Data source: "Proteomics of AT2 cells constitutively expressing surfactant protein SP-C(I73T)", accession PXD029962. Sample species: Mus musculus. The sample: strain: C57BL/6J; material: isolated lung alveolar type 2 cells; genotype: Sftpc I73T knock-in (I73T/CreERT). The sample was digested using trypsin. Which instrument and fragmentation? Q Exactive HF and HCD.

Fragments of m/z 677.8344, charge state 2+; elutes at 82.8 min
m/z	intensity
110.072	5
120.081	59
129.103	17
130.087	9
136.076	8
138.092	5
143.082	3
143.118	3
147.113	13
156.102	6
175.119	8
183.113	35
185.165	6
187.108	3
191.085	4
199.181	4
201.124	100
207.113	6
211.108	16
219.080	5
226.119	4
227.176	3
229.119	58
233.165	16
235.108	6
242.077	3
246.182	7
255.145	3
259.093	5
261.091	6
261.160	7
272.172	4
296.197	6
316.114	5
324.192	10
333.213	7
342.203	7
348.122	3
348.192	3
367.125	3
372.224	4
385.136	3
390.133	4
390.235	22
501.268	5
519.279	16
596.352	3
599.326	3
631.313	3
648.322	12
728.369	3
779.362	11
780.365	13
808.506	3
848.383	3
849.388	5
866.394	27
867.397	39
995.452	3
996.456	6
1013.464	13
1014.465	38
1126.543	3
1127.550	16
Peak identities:
- y1, 147.113
- y2, 246.182
- y3, 333.213
- y4, 390.235
- y5, 519.279
- y6, 648.322
- y7, 779.362
- y8, 866.394
- y9, 1013.464
- y10, 1126.543
- b2, 229.119
- b3, 342.203
- y1-H2O, 129.103
- y1-NH3, 130.087
- y4-H2O, 372.224
- y5-H2O, 501.268
- y8-H2O, 848.383
- y9-H2O, 995.452
- b2-H2O, 211.108
- b3-H2O, 324.192
- a2, 201.124
- int. SV, 187.108
- int. SM-CO, 191.085
- int. FS-CO, 207.113
- int. SM, 219.080
- int. IF-CO, 233.165
- int. FS, 235.108
- int. EE, 259.093
- int. ME, 261.091
- int. IF, 261.160
- int. EEG, 316.114
- int. SME, 348.122
- int. IFS, 348.192
- int. MEE, 390.133
- imm F, 120.081
Candidate: EVIFSMEEGSVK 99%
PTMs: none
Molecular formula: C59H95N13O21S
Mass error: +4.2 ppm
Intensity explained: 67%
Bonds covered: 10 of 11
Protein: Echinoderm microtubule-associated protein-like 2 (Eml2, Q7TNG5)
Residues: 11-22
Species: Mus musculus
Stretches of unproven order: E1-V2